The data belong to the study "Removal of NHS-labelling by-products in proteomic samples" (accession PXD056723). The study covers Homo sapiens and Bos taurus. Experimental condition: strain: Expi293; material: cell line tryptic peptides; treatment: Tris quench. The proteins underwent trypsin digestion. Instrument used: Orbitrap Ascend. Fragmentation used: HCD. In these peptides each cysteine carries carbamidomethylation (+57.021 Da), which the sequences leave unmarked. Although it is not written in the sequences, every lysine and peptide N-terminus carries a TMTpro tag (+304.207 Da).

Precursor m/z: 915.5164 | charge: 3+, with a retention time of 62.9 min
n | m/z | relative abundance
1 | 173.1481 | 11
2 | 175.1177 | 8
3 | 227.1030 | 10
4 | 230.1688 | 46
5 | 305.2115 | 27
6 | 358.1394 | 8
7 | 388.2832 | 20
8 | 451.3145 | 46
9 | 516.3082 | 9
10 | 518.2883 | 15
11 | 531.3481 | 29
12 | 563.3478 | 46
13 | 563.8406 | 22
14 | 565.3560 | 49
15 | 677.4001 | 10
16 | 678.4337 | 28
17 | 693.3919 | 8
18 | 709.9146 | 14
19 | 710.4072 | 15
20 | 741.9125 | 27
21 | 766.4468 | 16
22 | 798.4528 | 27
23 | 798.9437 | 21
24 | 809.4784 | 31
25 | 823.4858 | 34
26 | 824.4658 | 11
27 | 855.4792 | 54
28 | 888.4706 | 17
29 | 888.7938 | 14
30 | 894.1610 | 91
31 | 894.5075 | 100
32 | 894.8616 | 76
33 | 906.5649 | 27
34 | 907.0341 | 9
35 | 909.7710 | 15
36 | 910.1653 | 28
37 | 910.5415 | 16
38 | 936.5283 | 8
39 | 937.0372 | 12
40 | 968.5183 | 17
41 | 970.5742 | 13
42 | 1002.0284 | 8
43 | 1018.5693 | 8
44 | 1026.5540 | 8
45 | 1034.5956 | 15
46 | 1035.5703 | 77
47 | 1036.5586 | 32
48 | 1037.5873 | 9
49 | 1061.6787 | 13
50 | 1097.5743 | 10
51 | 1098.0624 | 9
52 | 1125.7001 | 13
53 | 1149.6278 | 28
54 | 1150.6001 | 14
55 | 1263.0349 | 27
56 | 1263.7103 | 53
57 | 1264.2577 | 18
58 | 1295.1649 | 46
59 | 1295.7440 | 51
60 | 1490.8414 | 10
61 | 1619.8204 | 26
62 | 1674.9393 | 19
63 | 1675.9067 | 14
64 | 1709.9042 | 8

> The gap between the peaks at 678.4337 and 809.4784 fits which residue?
The gap is 131.0447, which matches methionine (M), residue mass 131.0405.

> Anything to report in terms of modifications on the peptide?
Yes - oxidation on M1.

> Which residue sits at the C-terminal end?
K (lysine).

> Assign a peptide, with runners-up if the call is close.
M[Oxidation]QLKPMEINPEMLNK
Confidence: 0.90
Lower-ranked matches: n/a

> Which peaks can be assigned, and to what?
y6 1035.5703, b9++ 855.4792, y2 565.3560, b4++ 563.3478, y1 451.3145, y4 809.4784, y3 678.4337, y7 1149.6278, whole tag 305.2115, b7++ 741.9125, b8++ 798.4528, y11 1619.8204, b11++ 968.5183, y6++ 518.2883, b4 1125.7001, b4-CH4SO 1061.6787, b6++ 677.4001, b2-CH4SO 516.3082, b3 693.3919, internal PME 358.1394, y12++ 1026.5540

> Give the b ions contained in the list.
b3, b4, b6, b7, b8, b9 and b11.